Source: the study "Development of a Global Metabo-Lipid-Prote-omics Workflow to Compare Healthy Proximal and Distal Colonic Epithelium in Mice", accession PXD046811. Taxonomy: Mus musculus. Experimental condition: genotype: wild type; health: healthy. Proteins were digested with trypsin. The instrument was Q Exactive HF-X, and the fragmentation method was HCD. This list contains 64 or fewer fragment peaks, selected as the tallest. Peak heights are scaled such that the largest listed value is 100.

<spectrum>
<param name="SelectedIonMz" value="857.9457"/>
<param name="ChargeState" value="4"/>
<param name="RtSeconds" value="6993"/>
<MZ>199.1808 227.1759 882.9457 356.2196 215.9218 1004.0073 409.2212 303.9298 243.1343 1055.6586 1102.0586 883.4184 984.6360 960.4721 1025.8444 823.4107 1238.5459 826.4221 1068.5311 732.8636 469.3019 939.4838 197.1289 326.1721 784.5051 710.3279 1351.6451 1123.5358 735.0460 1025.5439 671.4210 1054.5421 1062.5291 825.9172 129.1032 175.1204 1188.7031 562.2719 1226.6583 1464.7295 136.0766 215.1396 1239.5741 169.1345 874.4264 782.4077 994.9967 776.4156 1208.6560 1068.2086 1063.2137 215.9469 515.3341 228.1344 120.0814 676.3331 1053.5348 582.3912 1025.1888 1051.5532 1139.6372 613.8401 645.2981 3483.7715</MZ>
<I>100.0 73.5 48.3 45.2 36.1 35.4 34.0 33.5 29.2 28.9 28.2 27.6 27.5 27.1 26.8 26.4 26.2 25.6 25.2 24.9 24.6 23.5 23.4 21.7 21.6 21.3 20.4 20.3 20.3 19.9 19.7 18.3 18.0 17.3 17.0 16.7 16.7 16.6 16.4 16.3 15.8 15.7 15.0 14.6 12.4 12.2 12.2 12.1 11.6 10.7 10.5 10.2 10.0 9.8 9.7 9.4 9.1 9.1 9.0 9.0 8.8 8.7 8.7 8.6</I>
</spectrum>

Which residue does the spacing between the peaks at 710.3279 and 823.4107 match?
The interval measures 113.0828 and matches leucine or isoleucine (L/I), residue mass 113.0841.

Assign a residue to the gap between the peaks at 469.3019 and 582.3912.
gap=113.0893; residue=leucine or isoleucine (L/I); residue mass=113.0841

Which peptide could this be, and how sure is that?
{"LLELLEKGENSPVEINSVLLDYHLWDYAR": "fairly high"}

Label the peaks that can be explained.
ion	m/z
Imm-Y	136.08
int. PV-CO	169.13
y1	175.12
int. PV	197.13
a2	199.18
int. LE-CO	215.14
b2	227.18
int. IN	228.13
int. LE	243.13
int. PVE	326.17
b3	356.22
y3	409.22
b4	469.30
y8^2	562.27
b5	582.39
b11^2	613.84
y10^2	676.33
y5	710.33
y11^2	732.86
y18^3	735.05
b14^2	776.42
y12^2	782.41
y6	823.41
y13^2	825.92
y13^2+i	826.42
y14-NH3^2	874.43
y14^2	882.95
y15^2	939.48
y7	960.47
y16-H2O^2	995.00
y16^2	1004.01
y26^3	1025.19
y17^2	1053.53
y27^3	1068.21
y18^2	1102.06
y8	1123.54
b10	1139.64
b11-H2O	1208.66
b11	1226.66
y9	1238.55
y10	1351.65
y11	1464.73
Likely also present: MSVDNLATVIGVNLIR (2+), giving y4 515.33, y6 671.42, y7 784.51, y10 1055.66